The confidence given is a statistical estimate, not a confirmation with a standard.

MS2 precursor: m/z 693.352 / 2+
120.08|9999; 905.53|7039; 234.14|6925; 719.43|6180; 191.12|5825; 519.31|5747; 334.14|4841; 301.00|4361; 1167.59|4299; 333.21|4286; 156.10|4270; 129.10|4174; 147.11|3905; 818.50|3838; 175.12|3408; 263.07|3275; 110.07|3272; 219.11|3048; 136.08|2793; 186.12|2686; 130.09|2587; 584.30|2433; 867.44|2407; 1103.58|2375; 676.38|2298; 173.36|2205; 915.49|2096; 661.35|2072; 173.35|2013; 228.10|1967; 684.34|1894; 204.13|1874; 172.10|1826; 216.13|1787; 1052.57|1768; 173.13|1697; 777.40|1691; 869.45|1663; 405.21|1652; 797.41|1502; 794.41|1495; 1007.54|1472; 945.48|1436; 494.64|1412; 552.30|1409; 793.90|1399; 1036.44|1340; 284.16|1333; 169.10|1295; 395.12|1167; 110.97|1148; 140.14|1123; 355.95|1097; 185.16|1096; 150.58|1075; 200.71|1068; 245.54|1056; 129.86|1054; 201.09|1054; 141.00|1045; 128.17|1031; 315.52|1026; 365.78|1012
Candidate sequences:
  FADM(+15.99)SVK(+72.02)SVVSK	very likely
Mods: oxidation on M4 and lactylation on K7 | Elemental formula: C60H100N14O21S | Residues whose order the peaks leave open: F1-A2, S8-V9
Peak annotations:
* 120.08 = F immonium
* 129.10 = y1-H2O
* 130.09 = y1-NH3
* 147.11 = y1
* 191.12 = a2
* 216.13 = y2-H2O
* 219.11 = b2
* 234.14 = y2
* 263.07 = internal-DM(+15.99)
* 333.21 = y3
* 334.14 = b3
* 519.31 = y5
* 552.30 = y10-CH4SO^2
* 584.30 = y10^2
* 661.35 = parent-CH4SO^2
* 684.34 = parent-H2O^2
* 719.43 = y6
* 818.50 = y7
* 905.53 = y8
* 1052.57 = y9
* 1167.59 = y10

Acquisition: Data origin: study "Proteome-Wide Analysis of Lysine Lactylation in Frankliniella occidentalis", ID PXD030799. This sample is of Frankliniella sp. BIOUG14947-G11 origin. Experimental condition: material: whole insect; extract: anti-lactyllysine immunoaffinity enrichment. Peptides were produced with trypsin as the protease. Instrument = Q Exactive HF; fragmentation = HCD.